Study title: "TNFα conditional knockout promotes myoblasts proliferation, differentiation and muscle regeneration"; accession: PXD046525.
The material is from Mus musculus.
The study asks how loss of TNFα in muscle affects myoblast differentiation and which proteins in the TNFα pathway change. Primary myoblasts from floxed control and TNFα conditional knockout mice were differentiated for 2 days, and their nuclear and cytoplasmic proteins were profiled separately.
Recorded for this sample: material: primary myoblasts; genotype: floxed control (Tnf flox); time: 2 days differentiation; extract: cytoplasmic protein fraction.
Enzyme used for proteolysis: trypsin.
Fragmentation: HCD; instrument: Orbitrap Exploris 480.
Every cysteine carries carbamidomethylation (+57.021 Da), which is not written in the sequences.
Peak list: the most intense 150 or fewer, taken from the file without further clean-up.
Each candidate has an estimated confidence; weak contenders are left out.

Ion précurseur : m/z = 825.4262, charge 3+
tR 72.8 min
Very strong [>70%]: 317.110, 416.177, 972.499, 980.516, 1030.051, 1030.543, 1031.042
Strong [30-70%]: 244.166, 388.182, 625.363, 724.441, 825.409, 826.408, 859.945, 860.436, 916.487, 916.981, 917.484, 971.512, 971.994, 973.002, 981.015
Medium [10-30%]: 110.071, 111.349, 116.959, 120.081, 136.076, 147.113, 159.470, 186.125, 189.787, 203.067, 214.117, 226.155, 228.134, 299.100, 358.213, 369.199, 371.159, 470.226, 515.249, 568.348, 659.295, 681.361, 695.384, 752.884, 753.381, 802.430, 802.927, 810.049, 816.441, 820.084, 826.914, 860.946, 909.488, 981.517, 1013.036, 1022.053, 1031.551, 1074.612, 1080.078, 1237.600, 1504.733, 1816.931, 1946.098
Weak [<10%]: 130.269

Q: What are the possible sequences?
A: {"DSNVVQLDVDSEVNHVVGPLNPK": "almost certain, 99%"}

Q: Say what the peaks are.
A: 110.07: H immonium | 147.11: y1 | 203.07: b2 | 226.16: y2-H2O | 228.13: internal VQ | 244.17: y2 | 299.10: b3-H2O | 317.11: b3 | 358.21: y3 | 388.18: a4 | 416.18: b4 | 515.25: b5 | 568.35: y5 | 695.38: y13 2+ | 724.44: y7 | 802.43: y15 2+ | 802.93: y15 2+ isotope | 859.95: y16 2+ | 916.49: y17 2+ | 916.98: y17 2+ isotope | 917.48: y17 2+ 2nd isotope | 971.51: y18-H2O 2+ | 971.99: y18-NH3 2+ | 972.50: y18-NH3 2+ isotope | 973.00: y18-NH3 2+ 2nd isotope | 980.52: y18 2+ | 981.02: y18 2+ isotope | 981.52: y18 2+ 2nd isotope | 1030.05: y19 2+ | 1074.61: y10

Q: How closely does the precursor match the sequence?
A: That is an error of +4.8 ppm, since the calculated m/z is 825.4222.

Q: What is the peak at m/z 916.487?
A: The peak at m/z 916.487 is y17 2+: the last 17 residues (LDVDSEVNHVVGPLNPK), charge 2+.

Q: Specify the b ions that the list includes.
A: b2, b3, b4 and b5.